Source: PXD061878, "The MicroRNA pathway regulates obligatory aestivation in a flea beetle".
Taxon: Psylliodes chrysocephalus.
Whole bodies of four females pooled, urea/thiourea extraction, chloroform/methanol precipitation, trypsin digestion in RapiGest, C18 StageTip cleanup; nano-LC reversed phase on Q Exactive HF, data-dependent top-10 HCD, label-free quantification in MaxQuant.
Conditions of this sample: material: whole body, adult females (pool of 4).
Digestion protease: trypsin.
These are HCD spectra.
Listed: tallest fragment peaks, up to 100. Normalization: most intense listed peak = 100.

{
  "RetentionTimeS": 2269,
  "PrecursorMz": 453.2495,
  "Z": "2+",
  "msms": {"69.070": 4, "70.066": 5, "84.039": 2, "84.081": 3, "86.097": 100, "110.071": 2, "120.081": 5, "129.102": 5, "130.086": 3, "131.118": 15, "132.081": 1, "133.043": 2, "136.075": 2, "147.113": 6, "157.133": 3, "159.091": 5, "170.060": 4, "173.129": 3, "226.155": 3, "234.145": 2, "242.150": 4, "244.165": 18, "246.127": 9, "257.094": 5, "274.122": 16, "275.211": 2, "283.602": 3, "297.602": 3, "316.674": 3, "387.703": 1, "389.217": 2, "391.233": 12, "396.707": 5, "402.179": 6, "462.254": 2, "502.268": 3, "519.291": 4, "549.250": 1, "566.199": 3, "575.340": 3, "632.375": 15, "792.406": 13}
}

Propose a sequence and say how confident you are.
  IC[+57.0215]IQFPK	0.99

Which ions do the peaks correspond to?
70.07 (Imm-P), 84.08 (Imm-K-NH3), 86.10 (Imm-L/I), 120.08 (Imm-F), 129.10 (y1-H2O), 130.09 (y1-NH3), 133.04 (Imm-C(cam)), 147.11 (y1), 226.16 (y2-H2O), 242.15 (internal-IQ), 244.17 (y2), 246.13 (a2), 274.12 (b2), 389.22 (internal-IQF), 391.23 (y3), 396.71 (y6^2), 402.18 (internal-C[+57.0215]IQ), 502.27 (y4-NH3), 519.29 (y4), 549.25 (internal-C[+57.0215]IQF), 632.38 (y5), 792.41 (y6)

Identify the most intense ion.
Identity of m/z 86.097: Imm-L/I - the immonium ion of leucine or isoleucine.

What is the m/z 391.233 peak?
The peak at m/z 391.233 comes from y3, that is, the last 3 residues (FPK), charge 1+.

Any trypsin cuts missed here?
None present.

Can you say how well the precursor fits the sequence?
Referenced to the computed m/z of 453.2493, the error is +0.4 ppm.